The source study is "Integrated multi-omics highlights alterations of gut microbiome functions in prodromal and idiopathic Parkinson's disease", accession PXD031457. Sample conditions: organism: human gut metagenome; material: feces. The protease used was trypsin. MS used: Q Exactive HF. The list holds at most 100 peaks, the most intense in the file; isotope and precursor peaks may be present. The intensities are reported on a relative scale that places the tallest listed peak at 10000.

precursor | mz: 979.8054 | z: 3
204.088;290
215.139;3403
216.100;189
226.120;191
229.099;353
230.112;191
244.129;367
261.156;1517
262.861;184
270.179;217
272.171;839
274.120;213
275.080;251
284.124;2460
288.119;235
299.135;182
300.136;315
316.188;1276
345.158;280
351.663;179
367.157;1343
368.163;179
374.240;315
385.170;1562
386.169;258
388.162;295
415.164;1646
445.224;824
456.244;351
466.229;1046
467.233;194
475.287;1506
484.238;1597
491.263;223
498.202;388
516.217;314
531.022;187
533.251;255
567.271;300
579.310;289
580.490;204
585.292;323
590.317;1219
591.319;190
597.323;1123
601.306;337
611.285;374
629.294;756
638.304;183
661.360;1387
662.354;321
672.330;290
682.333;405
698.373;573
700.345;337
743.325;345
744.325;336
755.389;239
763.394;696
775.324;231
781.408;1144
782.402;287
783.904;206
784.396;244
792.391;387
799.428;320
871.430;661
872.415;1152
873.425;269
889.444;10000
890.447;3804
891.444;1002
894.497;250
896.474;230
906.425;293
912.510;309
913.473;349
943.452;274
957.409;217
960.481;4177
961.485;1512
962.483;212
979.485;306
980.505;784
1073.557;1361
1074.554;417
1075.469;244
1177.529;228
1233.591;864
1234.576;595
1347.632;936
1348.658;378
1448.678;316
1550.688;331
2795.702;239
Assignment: TLTPADTVISAASC[Carbamidomethyl]TTNC[Carbamidomethyl]LAPMADTLNK
Posterior probability: 99%
PTMs: carbamidomethylation on C14 and carbamidomethylation on C18
Monoisotopic mass: 2936.3929 Da
Share of listed intensity explained: 79%
Bond coverage: 17 of 27
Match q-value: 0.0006
Neutral mass: 2936.394 Da
Residues whose order the peaks leave open: T1-L2, P4-T7, S10-T15, N27-K28
Explained peaks: 215.14 b2, 216.10 internal-TN, 229.10 internal-PM, 230.11 internal-SAA, 244.13 y2-NH3, 261.16 y2, 274.12 internal-C[Carbamidomethyl]L, 275.08 internal-NC[Carbamidomethyl], 284.12 internal-PAD, 288.12 internal-ADT, 300.14 internal-APM, 316.19 b3, 345.16 internal-C[Carbamidomethyl]LA, 374.24 y3, 385.17 internal-TPAD, 386.17 internal-TPAD isotope, 388.16 internal-NC[Carbamidomethyl]L, 415.16 internal-PMAD, 445.22 y8++, 475.29 y4, 484.24 internal-PADTV, 516.22 internal-PMADT, 590.32 y5, 591.32 y5 isotope, 597.32 internal-PADTVI, 629.29 internal-PMADTL, 661.36 y6, 662.35 y6 isotope, 682.33 b7-H2O, 700.35 b7, 781.41 b8-H2O, 782.40 b8-H2O isotope, 792.39 y7, 799.43 b8, 871.43 y8-H2O, 872.42 y8-NH3, 873.43 y8-NH3 isotope, 889.44 y8, 890.45 y8 isotope, 891.44 y8 2nd isotope, 894.50 b9-H2O, 912.51 b9, 943.45 y9-NH3, 960.48 y9, 961.49 y9 isotope, 962.48 y9 2nd isotope, 1073.56 y10, 1074.55 y10 isotope, 1233.59 y11, 1234.58 y11 isotope, 1347.63 y12, 1348.66 y12 isotope, 1448.68 y13